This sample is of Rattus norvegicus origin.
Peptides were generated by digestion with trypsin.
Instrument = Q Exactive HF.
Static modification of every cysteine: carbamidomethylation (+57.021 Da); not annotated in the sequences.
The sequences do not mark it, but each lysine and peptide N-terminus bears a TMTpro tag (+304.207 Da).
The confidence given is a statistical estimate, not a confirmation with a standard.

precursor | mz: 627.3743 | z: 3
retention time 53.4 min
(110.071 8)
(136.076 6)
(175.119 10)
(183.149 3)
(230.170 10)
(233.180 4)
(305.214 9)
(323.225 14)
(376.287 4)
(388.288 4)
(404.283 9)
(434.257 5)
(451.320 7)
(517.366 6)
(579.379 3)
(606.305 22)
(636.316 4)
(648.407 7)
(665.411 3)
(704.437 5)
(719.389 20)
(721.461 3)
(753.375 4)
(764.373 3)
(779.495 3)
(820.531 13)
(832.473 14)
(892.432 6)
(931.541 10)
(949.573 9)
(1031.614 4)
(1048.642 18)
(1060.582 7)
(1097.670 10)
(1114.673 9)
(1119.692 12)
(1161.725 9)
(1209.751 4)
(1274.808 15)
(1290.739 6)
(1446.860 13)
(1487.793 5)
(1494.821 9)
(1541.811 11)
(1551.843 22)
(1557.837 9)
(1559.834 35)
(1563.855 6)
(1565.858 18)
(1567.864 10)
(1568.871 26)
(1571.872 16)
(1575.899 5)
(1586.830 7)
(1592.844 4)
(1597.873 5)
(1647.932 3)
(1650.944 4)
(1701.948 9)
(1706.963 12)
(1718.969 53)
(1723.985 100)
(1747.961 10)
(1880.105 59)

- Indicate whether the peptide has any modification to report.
  No.

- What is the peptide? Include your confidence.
  EGDLIVEVNKR, probability 99%

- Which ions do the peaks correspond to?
  y1 +R = 175.119 | y3 +NK = 721.461 | y4 +V = 820.531 | y5 +E = 949.573 | y6 +V = 1048.642 | y7 +I = 1161.725 | y8 +L = 1274.808 | y10 +GD = 1446.860 | b1 +E = 434.257 | b3 +GD = 606.305 | b4 +L = 719.389 | b5 +I = 832.473 | b6 +V = 931.541 | b7 +E = 1060.582 | y3-17 = 704.437 | y6-17 = 1031.614 | precursor = 1880.105 | intact tag = 305.214
Looks chimeric with: SEDQQPLSLQK [z=3] - y1 = 451.320 | y2 = 579.379 | b3 = 636.316 | b4 = 764.373 | y4 = 779.495 | b5 = 892.432